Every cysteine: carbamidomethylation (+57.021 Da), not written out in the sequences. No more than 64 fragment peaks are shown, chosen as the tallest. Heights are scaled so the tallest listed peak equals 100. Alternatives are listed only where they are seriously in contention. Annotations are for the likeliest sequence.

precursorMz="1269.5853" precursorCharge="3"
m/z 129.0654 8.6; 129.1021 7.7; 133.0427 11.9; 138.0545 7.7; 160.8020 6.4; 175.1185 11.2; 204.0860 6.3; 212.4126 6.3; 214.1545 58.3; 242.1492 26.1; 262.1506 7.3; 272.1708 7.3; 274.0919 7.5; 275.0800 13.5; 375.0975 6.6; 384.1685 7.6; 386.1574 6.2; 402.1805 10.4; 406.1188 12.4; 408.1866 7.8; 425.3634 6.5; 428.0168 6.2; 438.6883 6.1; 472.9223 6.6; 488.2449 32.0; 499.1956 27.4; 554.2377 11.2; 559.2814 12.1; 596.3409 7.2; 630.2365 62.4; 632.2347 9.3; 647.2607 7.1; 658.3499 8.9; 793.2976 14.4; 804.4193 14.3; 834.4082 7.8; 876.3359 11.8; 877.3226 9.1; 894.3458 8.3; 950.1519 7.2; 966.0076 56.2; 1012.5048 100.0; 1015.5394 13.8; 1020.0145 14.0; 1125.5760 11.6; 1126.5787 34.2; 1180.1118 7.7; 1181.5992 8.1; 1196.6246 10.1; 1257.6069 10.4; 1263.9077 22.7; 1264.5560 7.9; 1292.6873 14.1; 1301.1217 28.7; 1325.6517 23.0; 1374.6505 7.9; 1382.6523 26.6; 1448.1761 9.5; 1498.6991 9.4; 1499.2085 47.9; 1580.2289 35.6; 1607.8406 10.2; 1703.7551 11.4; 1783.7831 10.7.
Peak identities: 175.1185 -> y1, 262.1506 -> y2, 488.2449 -> y4, 559.2814 -> y5, 658.3499 -> y6, 1012.5048 -> y9, 1125.5760 -> y10, 1196.6246 -> y11, 1325.6517 -> y12, 1020.0145 -> y19++, 1126.5787 -> y21++, 1257.6069 -> y23++, 1301.1217 -> y24++, 1382.6523 -> y25++, 1448.1761 -> y26++, 1498.6991 -> y27++, 1580.2289 -> y28++, 242.1492 -> b2, 402.1805 -> b3, 647.2607 -> b5, 384.1685 -> b3-H2O, 499.1956 -> b4-NH3, 630.2365 -> b5-NH3, 793.2976 -> b6-NH3, 894.3458 -> b7-NH3, 214.1545 -> a2, 275.0800 -> int. CN, 406.1188 -> int. CNM, 133.0427 -> Imm-C(cam), 1499.2085 -> y27++ 13C
Best match: QICNMYTMYSMMNVGQTAEKVEALPEQVAPESR selected as M+1 0.90
Elemental formula: C160H257N43O54S5; Calculated mass: 3804.7290 Da; Cleavages seen: 19 of 32; From protein: Nucleus accumbens-associated protein 1 (NACC1, Q96RE7); Location: 299-331; Residues the ladder does not order: Q1-I2, N4-M5, N13-V14, G15-V21, P25-Q27, P30-E31

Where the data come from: Species: Homo sapiens. Sample conditions: method: strong cation exchange fractionation; extract: strong cation exchange peptide fraction; fraction: SCX fraction 5. Cleaved with trypsin. Fragmentation by HCD.